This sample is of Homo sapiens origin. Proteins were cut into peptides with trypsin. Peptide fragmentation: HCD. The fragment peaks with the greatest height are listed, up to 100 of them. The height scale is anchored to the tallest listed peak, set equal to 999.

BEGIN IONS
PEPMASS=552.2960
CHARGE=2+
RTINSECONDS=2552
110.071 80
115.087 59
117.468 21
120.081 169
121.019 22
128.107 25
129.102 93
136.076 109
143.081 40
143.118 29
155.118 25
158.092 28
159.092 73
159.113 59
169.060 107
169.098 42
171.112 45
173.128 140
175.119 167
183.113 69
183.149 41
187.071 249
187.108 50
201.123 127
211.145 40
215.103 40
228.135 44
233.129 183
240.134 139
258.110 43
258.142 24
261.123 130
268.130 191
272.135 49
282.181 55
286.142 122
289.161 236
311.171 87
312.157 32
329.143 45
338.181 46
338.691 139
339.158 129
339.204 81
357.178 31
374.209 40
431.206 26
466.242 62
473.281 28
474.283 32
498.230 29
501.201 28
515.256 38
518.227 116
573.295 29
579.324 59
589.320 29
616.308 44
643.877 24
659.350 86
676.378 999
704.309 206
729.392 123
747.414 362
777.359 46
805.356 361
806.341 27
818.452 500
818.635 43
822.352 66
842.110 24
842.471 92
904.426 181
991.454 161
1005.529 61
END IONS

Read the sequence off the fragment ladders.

The precursor is at m/z 552.2960, its charge is 2+, and its neutral mass is 1102.577 Da.

The y series is read from the C-terminus and starts from water plus a proton (19.018):
y1 175.119: +156.101 = R
y2 338.181: +163.062 = Y
y3 466.242: +128.061 = Q
y4 579.324: +113.082 = L/I
y5 676.378: +97.054 = P
y6 747.414: +71.036 = A
y7 818.452: +71.038 = A
What remains between the final y ion and the whole peptide (MH+)? 285.13 = a gap (could be E + R, or V + W, in either order)

b ladder, read from the N-terminal end, beginning with a proton (1.007):
b(n) 187.071: +186.064 = a gap (could be W, or A + D, or E + G, in either order)
b(n) 286.142: +99.071 = V
b(n) 357.178: +71.036 = A

Sequence with mass gaps: [186.064]VAAPLQYR. Any L could be I.

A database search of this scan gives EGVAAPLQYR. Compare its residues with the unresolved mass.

EG accounts for the 186.064 gap (calc. 186.064).
Total: 1102.577 Da calculated, 1102.577 Da from the precursor.

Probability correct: 99%
Fragment ions:
- 115.087: int AA-CO
- 136.076: imm(Y)
- 143.081: int AA
- 143.118: int VA-CO
- 158.092: y1-NH3
- 169.060: b2-H2O
- 169.098: int AP
- 171.112: int VA
- 175.119: y1
- 183.149: int PL-CO
- 187.071: b2
- 211.145: int PL
- 228.135: int GVA
- 240.134: int AAP
- 258.142: a3
- 268.130: b3-H2O
- 282.181: int APL
- 286.142: b3
- 338.181: y2
- 338.691: y5++
- 339.204: int PLQ
- 357.178: b4
- 374.209: y6++
- 466.242: y3
- 579.324: y4
- 659.350: y5-NH3
- 676.378: y5
- 747.414: y6
- 818.452: y7